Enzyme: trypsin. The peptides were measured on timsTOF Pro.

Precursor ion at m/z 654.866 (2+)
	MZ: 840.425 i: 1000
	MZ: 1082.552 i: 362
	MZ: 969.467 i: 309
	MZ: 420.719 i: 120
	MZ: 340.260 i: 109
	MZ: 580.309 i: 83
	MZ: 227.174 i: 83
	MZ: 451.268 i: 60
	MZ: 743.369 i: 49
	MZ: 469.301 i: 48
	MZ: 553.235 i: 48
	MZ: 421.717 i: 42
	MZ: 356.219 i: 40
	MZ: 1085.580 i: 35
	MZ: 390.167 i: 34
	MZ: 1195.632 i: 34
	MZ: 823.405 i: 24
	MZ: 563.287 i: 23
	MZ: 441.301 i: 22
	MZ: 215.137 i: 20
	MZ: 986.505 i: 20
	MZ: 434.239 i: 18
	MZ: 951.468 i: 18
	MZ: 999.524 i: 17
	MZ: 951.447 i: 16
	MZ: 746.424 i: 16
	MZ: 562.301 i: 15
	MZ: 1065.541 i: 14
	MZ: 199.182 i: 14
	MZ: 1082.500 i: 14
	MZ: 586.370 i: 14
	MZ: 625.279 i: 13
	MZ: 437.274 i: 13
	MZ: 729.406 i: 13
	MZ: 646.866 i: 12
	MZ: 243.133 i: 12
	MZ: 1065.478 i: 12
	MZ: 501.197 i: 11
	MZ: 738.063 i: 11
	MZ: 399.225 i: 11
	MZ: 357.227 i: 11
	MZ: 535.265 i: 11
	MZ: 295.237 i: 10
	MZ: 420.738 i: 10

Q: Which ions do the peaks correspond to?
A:
- 199.182: a2
- 215.137: LE-CO internal
- 227.174: b2
- 243.133: LE internal
- 340.260: b3
- 356.219: LLE internal
- 390.167: EPY internal
- 420.719: y6^2
- 434.239: y3-NH3
- 451.268: y3
- 469.301: b4
- 562.301: y4-H2O
- 563.287: y4-NH3
- 580.309: y4
- 743.369: y5
- 823.405: y6-NH3
- 840.425: y6
- 951.447: y7-H2O
- 969.467: y7
- 1082.552: y8
- 1195.632: y9

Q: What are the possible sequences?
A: ILLEPYEYIR
Confidence in the match: firm

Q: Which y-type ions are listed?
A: y3, y4, y5, y6, y7, y8 and y9.

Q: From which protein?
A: Geranylgeranyl pyrophosphate synthase (EDS130_LOCUS39401, A0A815PHZ4, Adineta ricciae), residues 51 to 60 (not unique: other genes encoding it, 12).

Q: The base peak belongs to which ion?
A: The annotation at m/z 840.425 is y6, which stands for the last 6 residues (PYEYIR), charge 1+.